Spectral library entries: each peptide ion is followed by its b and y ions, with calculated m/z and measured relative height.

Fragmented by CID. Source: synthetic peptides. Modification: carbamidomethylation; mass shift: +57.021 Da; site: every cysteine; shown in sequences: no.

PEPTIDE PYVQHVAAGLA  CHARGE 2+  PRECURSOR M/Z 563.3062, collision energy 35
203.139,3.81 "y2";260.160,4.46 "y3"
261.123,9.63 "b2";313.158,11.43 "b5^2"
331.198,8.56 "y4";360.192,5.46 "b3"
362.692,3.67 "b6^2";383.714,0.38 "y8^2"
398.211,16.48 "b7^2";402.235,10.12 "y5"
433.248,0.26 "y9^2";433.730,23.63 "b8^2"
462.240,100.00 "b9^2";488.250,7.89 "b4"
501.303,5.54 "y6";514.780,0.89 "y10^2"
518.782,75.49 "b10^2";625.309,12.94 "b5"
638.362,8.65 "y7";724.378,36.57 "b6"
766.421,5.58 "y8";795.415,36.35 "b7"
865.489,16.24 "y9";866.452,32.28 "b8"
923.473,51.81 "b9";1028.552,2.90 "y10"
1036.557,2.24 "b10"

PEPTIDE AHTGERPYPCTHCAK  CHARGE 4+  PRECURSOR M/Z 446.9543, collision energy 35
147.113,0.72 "y1";172.418,0.03 "y4^3"
184.090,0.05 "b4^2";189.594,0.04 "y3^2"
209.103,19.74 "b2";218.110,0.61 "b6^3"
218.150,0.61 "y2";250.461,0.42 "b7^3"
258.123,2.90 "y4^2";259.444,0.27 "y6^3"
308.647,2.31 "y5^2";310.151,2.36 "b3"
326.662,1.46 "b6^2";337.167,0.16 "b9^3"
367.172,0.17 "b4";375.188,0.15 "b7^2"
378.181,6.99 "y3";378.500,6.99 "y9^3"
388.663,0.48 "y6^2";424.193,1.78 "b11^3"
430.534,3.47 "y10^3";437.189,6.20 "y7^2"
456.720,3.66 "b8^2";469.879,1.35 "b12^3"
473.548,0.45 "y11^3";496.215,2.62 "b5"
505.246,5.98 "b9^2";515.240,10.64 "y4"
523.222,3.95 "b13^3";526.238,100.00 "y13^3"
546.901,22.34 "b14^3";567.247,6.04 "y9^2"
585.261,1.27 "b10^2";616.287,5.49 "y5"
635.785,1.14 "b11^2";645.298,0.82 "y10^2"
652.316,0.18 "b6";704.315,3.53 "b12^2"
709.819,1.61 "y11^2";738.330,3.70 "y12^2"
749.369,0.07 "b7";776.318,1.58 "y6"
784.330,0.26 "b13^2";788.853,0.37 "y13^2"
857.383,0.04 "y14^2";873.371,2.24 "y7"
912.432,0.18 "b8";1009.485,0.02 "b9"
1036.434,0.06 "y8";1133.487,0.06 "y9"
1270.563,0.02 "b11"

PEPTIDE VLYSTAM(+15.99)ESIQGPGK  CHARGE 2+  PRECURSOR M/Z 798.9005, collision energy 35
301.187,14.32 "y3";358.208,56.10 "y4"
376.223,9.05 "b3";408.217,1.51 "y8^2"
463.255,3.89 "b4";481.734,1.55 "y9^2"
486.267,29.83 "y5";517.253,1.75 "y10^2"
564.303,5.16 "b5";567.777,4.20 "y11^2"
599.351,22.00 "y6";611.293,6.20 "y12^2"
635.340,9.83 "b6";686.383,39.16 "y7"
692.824,100.00 "y13^2";749.366,8.15 "y14^2"
782.375,9.89 "b7";815.426,26.00 "y8"
911.418,17.36 "b8";962.461,50.59 "y9"
998.450,10.01 "b9";1033.498,42.26 "y10"
1111.534,16.50 "b10";1134.546,23.84 "y11"
1221.578,47.41 "y12";1239.593,47.46 "b11"
1296.614,15.37 "b12";1384.641,10.60 "y13"
1393.667,0.96 "b13";1450.688,5.36 "b14"
1497.725,0.17 "y14"

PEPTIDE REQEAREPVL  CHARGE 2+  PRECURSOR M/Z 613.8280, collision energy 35
231.170,4.84 "y2";286.151,12.45 "b2"
307.187,0.14 "y5^2";307.648,2.02 "b5^2"
328.223,8.58 "y3";385.699,51.51 "b6^2"
407.227,0.15 "y7^2";414.210,10.99 "b3"
450.220,85.01 "b7^2";457.266,3.38 "y4"
471.256,0.83 "y8^2";498.746,8.58 "b8^2"
535.777,0.57 "y9^2";543.252,100.00 "b4"
548.281,56.69 "b9^2";684.404,98.83 "y6"
770.390,9.80 "b6";813.446,7.69 "y7"
899.433,1.61 "b7";941.505,18.85 "y8"
996.486,0.27 "b8";1070.548,18.36 "y9"
1095.554,0.11 "b9"

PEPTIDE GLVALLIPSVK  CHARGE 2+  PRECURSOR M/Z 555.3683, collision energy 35
171.113,2.84 "b2";246.181,1.14 "y2"
270.181,9.86 "b3";272.179,2.16 "y5^2"
333.213,2.85 "y3";341.218,10.48 "b4"
385.263,1.38 "y7^2";430.266,98.00 "y4"
454.302,42.09 "b5";470.315,17.94 "y9^2"
543.350,64.99 "y5";567.386,43.68 "b6"
656.434,46.51 "y6";680.471,100.00 "b7"
769.518,22.51 "y7";777.523,4.13 "b8"
840.555,16.78 "y8";864.555,2.57 "b9"
939.624,3.23 "y9";963.624,7.77 "b10"

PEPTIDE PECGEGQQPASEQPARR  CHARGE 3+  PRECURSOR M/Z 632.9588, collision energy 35
227.103,12.59 "b2";250.159,0.76 "y4^2"
314.188,2.19 "y5^2";378.709,0.19 "y6^2"
387.133,9.95 "b3";402.257,0.22 "y3"
422.225,1.66 "y7^2";444.155,2.13 "b4"
457.744,1.67 "y8^2";499.310,1.74 "y4"
506.270,20.20 "y9^2";570.299,7.84 "y10^2"
573.197,8.11 "b5";627.369,4.45 "y5"
662.839,69.04 "y12^2";727.361,17.07 "y13^2"
755.871,100.00 "y14^2";756.411,100.00 "y6"
758.277,2.75 "b7";861.879,3.40 "b16^2"
886.336,3.53 "b8";900.408,58.30 "y16^2"
914.480,0.69 "y8";983.389,0.18 "b9"
1011.533,0.54 "y9";1054.426,0.46 "b10"
1139.592,0.06 "y10";1141.458,0.35 "b11"
1270.500,0.97 "b12";1398.559,0.43 "b13"

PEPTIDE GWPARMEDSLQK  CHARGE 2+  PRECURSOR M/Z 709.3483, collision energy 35
244.108,5.00 "b2";275.171,4.79 "y2"
341.161,0.43 "b3";350.173,0.30 "b6^2"
360.182,0.62 "y6^2";388.255,2.37 "y3"
412.198,0.44 "b4";472.208,0.68 "b8^2"
475.287,81.15 "y4";515.724,5.01 "b9^2"
539.271,0.62 "y9^2";568.299,4.46 "b5"
572.266,3.99 "b10^2";587.798,74.85 "y10^2"
590.314,9.45 "y5";636.296,3.96 "b11^2"
699.340,2.04 "b6";719.357,1.30 "y6"
828.382,14.26 "b7";850.398,4.04 "y7"
943.409,100.00 "b8";1006.499,1.29 "y8"
1030.441,6.49 "b9";1077.536,1.19 "y9"
1143.525,23.94 "b10";1174.589,12.05 "y10"
1271.584,22.64 "b11"

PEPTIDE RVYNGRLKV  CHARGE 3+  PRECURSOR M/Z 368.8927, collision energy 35
118.086,7.16 "y1";180.136,0.07 "y3^2"
210.124,0.29 "b3^2";246.181,2.31 "y2"
256.177,8.51 "b2";258.187,0.22 "y4^2"
267.145,0.88 "b4^2";286.698,1.20 "y5^2"
343.719,3.73 "y6^2";359.265,11.60 "y3"
373.706,8.04 "b6^2";419.240,6.85 "b3"
425.251,1.57 "y7^2";430.248,15.77 "b7^2"
474.785,1.52 "y8^2";494.296,100.00 "b8^2"
515.366,1.18 "y4";533.283,1.52 "b4"
572.388,3.13 "y5";590.305,1.43 "b5"
686.431,1.05 "y6";746.406,0.18 "b6"
849.494,0.91 "y7";859.490,0.02 "b7"
948.562,0.03 "y8"

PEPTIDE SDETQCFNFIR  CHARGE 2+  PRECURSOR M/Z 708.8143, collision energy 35
203.066,2.12 "b2";288.203,18.46 "y2"
332.109,9.52 "b3";433.157,15.54 "b4"
435.271,37.84 "y3";492.740,3.87 "y7^2"
543.263,21.46 "y8^2";549.314,50.54 "y4"
561.215,17.13 "b5";607.785,16.52 "y9^2"
665.298,3.54 "y10^2";696.383,49.29 "y5"
721.246,7.89 "b6";856.413,100.00 "y6"
868.314,17.52 "b7";982.357,15.76 "b8"
984.472,48.58 "y7";1085.520,34.28 "y8"
1129.426,17.54 "b9";1214.562,3.23 "y9"
1242.510,23.02 "b10";1329.589,0.04 "y10"

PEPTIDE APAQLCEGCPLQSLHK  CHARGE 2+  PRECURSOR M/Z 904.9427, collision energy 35
284.172,4.87 "y2";368.193,9.97 "b4"
397.256,7.02 "y3";481.277,15.28 "b5"
484.288,36.04 "y4";491.761,1.12 "y8^2"
520.271,1.94 "y9^2";612.346,24.80 "y5"
641.308,13.35 "b6";664.808,2.98 "y11^2"
721.350,11.67 "y12^2";725.430,16.22 "y6"
770.350,26.12 "b7";785.379,19.85 "y13^2"
820.898,48.49 "y14^2";822.483,100.00 "y7"
827.372,14.69 "b8";831.890,72.46 "b15^2"
869.424,77.54 "y15^2";982.514,22.41 "y8"
987.402,37.21 "b9";1039.535,69.87 "y9"
1084.455,2.93 "b10";1168.578,39.87 "y10"
1197.539,13.07 "b11";1325.598,25.68 "b12"
1328.609,67.14 "y11";1412.630,4.32 "b13"
1441.693,37.82 "y12";1525.714,21.57 "b14"
1569.751,3.98 "y13";1640.788,8.10 "y14"
1662.773,4.81 "b15"

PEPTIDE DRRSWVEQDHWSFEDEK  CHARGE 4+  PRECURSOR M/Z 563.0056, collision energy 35
172.428,0.13 "b4^3";196.095,0.16 "y3^2"
214.622,0.17 "b3^2";234.454,0.16 "b5^3"
258.138,15.01 "b4^2";267.477,0.10 "b6^3"
272.135,0.95 "b2";276.155,14.49 "y2"
310.491,0.29 "b7^3";334.150,0.38 "y5^2"
351.178,0.49 "b5^2";353.177,0.33 "b8^3"
391.182,1.56 "y3";391.520,1.56 "b9^3"
398.168,0.78 "y9^3";400.712,0.98 "b6^2"
428.236,9.30 "b3";437.206,7.68 "b10^3"
440.855,0.47 "y10^3";465.233,2.20 "b7^2"
470.706,3.52 "y7^2";483.869,1.07 "y11^3"
499.232,11.88 "b11^3";515.268,0.96 "b4"
520.225,2.69 "y4";528.243,9.95 "b12^3"
529.262,6.54 "b8^2";539.235,4.51 "y8^2"
577.266,2.08 "b13^3";578.918,0.88 "y13^3"
586.776,17.94 "b9^2";596.749,0.74 "y9^2"
620.280,11.77 "b14^3";655.305,33.15 "b10^2"
658.622,100.00 "b15^3";660.778,0.98 "y10^2"
667.293,4.33 "y5";701.348,0.86 "b5"
701.637,0.86 "b16^3";725.299,1.67 "y11^2"
748.345,5.33 "b11^2";754.325,12.61 "y6"
774.834,0.71 "y12^2";791.861,1.96 "b12^2"
800.416,0.61 "b6";865.395,1.50 "b13^2"
911.389,0.47 "y14^2";929.459,1.07 "b7"
929.916,1.07 "b14^2";940.405,4.23 "y7"
989.440,0.17 "y15^2";1057.517,0.09 "b8"
1077.464,0.06 "y8";1172.544,0.26 "b9"
1192.491,0.05 "y9";1320.549,0.03 "y10"

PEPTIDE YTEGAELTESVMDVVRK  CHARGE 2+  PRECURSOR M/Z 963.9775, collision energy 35
303.214,8.58 "y2";394.161,0.92 "b3"
402.282,8.70 "y3";451.182,6.38 "b4"
467.263,3.62 "y8^2";501.351,36.33 "y4"
522.219,4.43 "b5";531.784,4.86 "y9^2"
582.308,2.26 "y10^2";616.378,16.98 "y5"
651.262,3.50 "b6";703.371,9.26 "y12^2"
738.890,7.71 "y13^2";747.418,35.13 "y6"
764.346,21.02 "b7";767.401,39.04 "y14^2"
831.922,44.21 "y15^2";846.487,21.90 "y7"
865.394,10.69 "b8";882.446,15.25 "y16^2"
890.925,22.42 "b16^2";933.519,100.00 "y8"
994.436,15.34 "b9";1062.561,40.72 "y9"
1081.468,0.96 "b10";1163.609,80.96 "y10"
1180.537,1.99 "b11";1276.693,52.20 "y11"
1311.577,4.71 "b12";1405.736,27.15 "y12"
1426.604,21.98 "b13";1476.773,15.80 "y13"
1525.673,1.10 "b14";1533.794,7.37 "y14"
1624.741,1.48 "b15";1662.837,7.45 "y15"
1763.884,0.85 "y16";1780.842,6.58 "b16"

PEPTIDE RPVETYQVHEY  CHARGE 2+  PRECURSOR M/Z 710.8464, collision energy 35
254.161,0.62 "b2";292.164,0.40 "b5^2"
311.124,0.75 "y2";338.158,0.12 "y5^2"
353.230,0.72 "b3";373.695,0.71 "b6^2"
419.690,0.08 "y6^2";437.725,3.92 "b7^2"
448.183,18.04 "y3";470.214,0.08 "y7^2"
482.272,3.31 "b4";487.259,5.10 "b8^2"
547.251,9.33 "y4";555.788,59.96 "b9^2"
583.320,2.32 "b5";584.269,0.53 "y9^2"
620.309,100.00 "b10^2";632.796,0.42 "y10^2"
675.310,2.02 "y5";746.383,4.06 "b6"
838.373,0.93 "y6";874.442,18.47 "b7"
939.421,2.16 "y7";973.510,69.63 "b8"
1068.463,0.65 "y8";1110.569,9.34 "b9"
1167.532,0.60 "y9";1239.612,0.04 "b10"
1264.584,2.04 "y10"

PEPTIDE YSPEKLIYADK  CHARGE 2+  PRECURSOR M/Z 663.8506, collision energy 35
251.103,2.04 "b2";262.140,1.42 "y2"
303.150,0.03 "b5^2";333.177,1.68 "y3"
348.155,0.04 "b3";361.708,0.05 "y6^2"
416.234,0.05 "b7^2";425.755,0.24 "y7^2"
477.198,0.54 "b4";490.277,0.44 "y8^2"
496.240,6.69 "y4";533.284,0.08 "b9^2"
538.803,100.00 "y9^2";582.319,13.50 "y10^2"
590.798,0.10 "b10^2";605.293,0.49 "b5"
609.324,4.97 "y5";718.377,1.71 "b6"
722.408,6.99 "y6";831.461,3.55 "b7"
850.503,7.18 "y7";979.546,2.02 "y8"
994.524,1.44 "b8";1065.562,1.55 "b9"
1076.599,13.92 "y9";1163.631,0.97 "y10"
1180.589,3.32 "b10"